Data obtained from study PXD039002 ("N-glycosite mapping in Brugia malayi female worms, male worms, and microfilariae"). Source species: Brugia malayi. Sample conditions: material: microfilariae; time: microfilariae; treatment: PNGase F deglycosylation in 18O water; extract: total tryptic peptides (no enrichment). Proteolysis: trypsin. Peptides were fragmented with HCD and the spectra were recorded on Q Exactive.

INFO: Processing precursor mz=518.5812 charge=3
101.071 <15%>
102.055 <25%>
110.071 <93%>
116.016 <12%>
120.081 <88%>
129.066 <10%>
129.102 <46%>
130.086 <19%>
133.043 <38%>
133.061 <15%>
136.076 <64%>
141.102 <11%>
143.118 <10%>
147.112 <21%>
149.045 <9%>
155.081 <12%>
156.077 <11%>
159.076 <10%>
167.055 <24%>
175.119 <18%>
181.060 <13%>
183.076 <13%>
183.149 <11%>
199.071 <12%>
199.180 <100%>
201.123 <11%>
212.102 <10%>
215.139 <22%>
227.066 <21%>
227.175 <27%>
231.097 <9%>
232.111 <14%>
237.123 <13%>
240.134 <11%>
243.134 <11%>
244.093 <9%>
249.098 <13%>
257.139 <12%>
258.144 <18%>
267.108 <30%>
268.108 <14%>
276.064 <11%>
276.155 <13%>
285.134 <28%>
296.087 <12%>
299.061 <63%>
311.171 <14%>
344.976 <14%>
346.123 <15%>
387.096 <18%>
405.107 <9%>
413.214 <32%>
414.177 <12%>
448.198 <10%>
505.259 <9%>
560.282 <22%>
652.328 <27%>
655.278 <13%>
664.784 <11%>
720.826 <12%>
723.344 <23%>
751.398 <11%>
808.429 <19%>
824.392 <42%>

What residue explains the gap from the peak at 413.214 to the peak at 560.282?
Gap of 147.068 observed, consistent with residue mass 147.068 for phenylalanine (F).

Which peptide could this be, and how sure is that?
LLEDC[Carbamidomethyl]VTYFHEK
Est. probability: 99%

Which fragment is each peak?
102.06 imm(E); 110.07 imm(H); 120.08 imm(F); 129.10 y1-H2O; 130.09 y1-NH3; 133.04 imm(C(cam)); 136.08 imm(Y); 147.11 y1; 199.18 a2; 201.12 int. VT; 215.14 int. LE-CO; 227.18 b2; 243.13 int. LE; 249.10 int. HE-H2O; 257.14 int. FH-CO; 258.14 y2-H2O; 267.11 int. HE; 276.06 int. DC[Carbamidomethyl]; 276.16 y2; 285.13 int. FH; 387.10 int. EDC[Carbamidomethyl]-H2O; 405.11 int. EDC[Carbamidomethyl]; 413.21 y3; 414.18 int. FHE; 448.20 int. YFH; 560.28 y4; 655.28 y10-H2O++; 720.83 y11++; 723.34 y5; 824.39 y6

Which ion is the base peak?
The peak at m/z 199.180 is the ion a2, which here means the first 2 residues (LL), charge 1+, minus CO.

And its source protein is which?
Bm12994 (Bm12994, A0A0I9NC26), residues 702 to 713.